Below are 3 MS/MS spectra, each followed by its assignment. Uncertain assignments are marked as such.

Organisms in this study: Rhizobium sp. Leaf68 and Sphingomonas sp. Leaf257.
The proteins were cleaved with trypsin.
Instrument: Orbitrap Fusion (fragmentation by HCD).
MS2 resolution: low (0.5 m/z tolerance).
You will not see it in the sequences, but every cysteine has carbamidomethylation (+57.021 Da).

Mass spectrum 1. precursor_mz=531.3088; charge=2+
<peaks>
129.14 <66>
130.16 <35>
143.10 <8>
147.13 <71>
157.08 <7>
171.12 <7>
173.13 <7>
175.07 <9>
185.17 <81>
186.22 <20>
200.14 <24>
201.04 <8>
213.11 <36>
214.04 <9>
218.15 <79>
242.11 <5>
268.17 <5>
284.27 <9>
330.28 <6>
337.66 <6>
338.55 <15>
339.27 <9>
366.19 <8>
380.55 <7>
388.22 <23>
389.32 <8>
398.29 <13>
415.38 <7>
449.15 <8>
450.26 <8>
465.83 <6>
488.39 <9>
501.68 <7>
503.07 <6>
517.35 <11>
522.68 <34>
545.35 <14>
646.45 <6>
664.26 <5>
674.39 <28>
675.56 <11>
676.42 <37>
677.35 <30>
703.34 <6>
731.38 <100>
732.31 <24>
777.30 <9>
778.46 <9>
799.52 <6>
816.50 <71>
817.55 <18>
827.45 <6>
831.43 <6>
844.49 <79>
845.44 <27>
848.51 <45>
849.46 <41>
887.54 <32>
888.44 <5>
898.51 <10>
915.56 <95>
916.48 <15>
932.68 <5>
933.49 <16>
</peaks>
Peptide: RLQFEGIAK, probability 0.98
Backbone bonds with an ion: 6 of 8; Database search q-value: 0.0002; Source protein: Dihydroxy-acid dehydratase (ilvD, A0ABU5LL53); Observed mass: 1060.603 Da
Peak annotations:
* 147.13 = y1 +K
* 218.15 = y2 +A
* 388.22 = y4 +GI
* 517.35 = y5 +E
* 664.26 = y6 +F
* 398.29 = b3 +RLQ
* 545.35 = b4 +F
* 674.39 = b5 +E
* 337.66 = b5(2+)
* 731.38 = b6 +G
* 366.19 = b6(2+)
* 844.49 = b7 +I
* 915.56 = b8 +A
* 200.14 = y2-18
* 827.45 = b7-17
* 898.51 = b8-17
* 129.14 = a1
* 242.11 = a2
* 703.34 = a6
* 522.68 = precursor-18(2+)
* 389.32 = y4 isotope
* 675.56 = b5 isotope
* 732.31 = b6 isotope
* 845.44 = b7 isotope
* 916.48 = b8 isotope

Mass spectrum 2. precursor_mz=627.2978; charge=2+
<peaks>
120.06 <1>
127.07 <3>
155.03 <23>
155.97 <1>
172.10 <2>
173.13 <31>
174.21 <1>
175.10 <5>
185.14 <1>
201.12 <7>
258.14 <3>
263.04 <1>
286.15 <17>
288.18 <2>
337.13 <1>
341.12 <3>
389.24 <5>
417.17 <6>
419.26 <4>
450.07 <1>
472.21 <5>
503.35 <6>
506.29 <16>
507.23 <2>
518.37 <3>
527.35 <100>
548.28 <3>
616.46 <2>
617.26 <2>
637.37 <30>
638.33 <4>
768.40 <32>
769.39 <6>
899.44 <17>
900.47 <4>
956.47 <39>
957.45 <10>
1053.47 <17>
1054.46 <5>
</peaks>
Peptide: SLPGMMMSMLR, probability 0.98
Backbone bonds with an ion: 9 of 10; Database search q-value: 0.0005; Source protein: Dihydroxy-acid dehydratase (ilvD, A0ABU5LL53); Observed mass: 1252.581 Da
Peak annotations:
* 175.10 = y1 +R
* 288.18 = y2 +L
* 419.26 = y3 +M
* 506.29 = y4 +S
* 637.37 = y5 +M
* 768.40 = y6 +M
* 899.44 = y7 +M
* 956.47 = y8 +G
* 1053.47 = y9 +P
* 527.35 = y9(2+)
* 201.12 = b2 +SL
* 617.26 = b6
* 518.37 = y9-18(2+)
* 173.13 = a2
* 507.23 = y4 isotope
* 638.33 = y5 isotope
* 769.39 = y6 isotope
* 900.47 = y7 isotope
* 957.45 = y8 isotope
* 1054.46 = y9 isotope

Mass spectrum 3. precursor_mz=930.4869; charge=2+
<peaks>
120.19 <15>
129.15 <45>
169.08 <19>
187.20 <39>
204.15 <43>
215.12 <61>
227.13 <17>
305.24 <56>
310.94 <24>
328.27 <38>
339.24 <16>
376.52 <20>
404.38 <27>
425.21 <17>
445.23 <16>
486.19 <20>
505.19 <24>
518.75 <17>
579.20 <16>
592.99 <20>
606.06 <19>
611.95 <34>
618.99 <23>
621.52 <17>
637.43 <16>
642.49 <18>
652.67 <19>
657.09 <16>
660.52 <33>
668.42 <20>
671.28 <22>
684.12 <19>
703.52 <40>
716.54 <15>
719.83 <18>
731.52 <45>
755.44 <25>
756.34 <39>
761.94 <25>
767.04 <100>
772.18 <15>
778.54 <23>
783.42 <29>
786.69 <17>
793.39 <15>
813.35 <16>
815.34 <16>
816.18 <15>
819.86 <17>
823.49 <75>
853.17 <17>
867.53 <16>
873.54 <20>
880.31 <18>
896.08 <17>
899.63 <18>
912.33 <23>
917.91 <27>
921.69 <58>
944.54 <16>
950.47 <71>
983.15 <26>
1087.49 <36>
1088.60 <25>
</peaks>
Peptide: TLLAGGFLHGDCITVTGK, probability 0.50; TLLAGGFLHGDCLTVTGK, probability 0.50
I/L variants: identical fragment masses.
Observed mass: 1858.959 Da
Peak annotations, assuming the first:
* 204.15 = y2 +GK
* 305.24 = y3 +T
* 404.38 = y4 +V
* 505.19 = y5 +T
* 950.47 = y9
* 1087.49 = y10 +H
* 731.52 = y14(2+)
* 767.04 = y15(2+) +A
* 823.49 = y16(2+) +L
* 215.12 = b2 +TL
* 328.27 = b3 +L
* 660.52 = b7
* 129.15 = y1-18
* 755.44 = b8-18
* 187.20 = a2
* 778.54 = y7 or b15(2+)
* 921.69 = precursor-18(2+)
* 120.19 = imm(F)
* 1088.60 = y10 isotope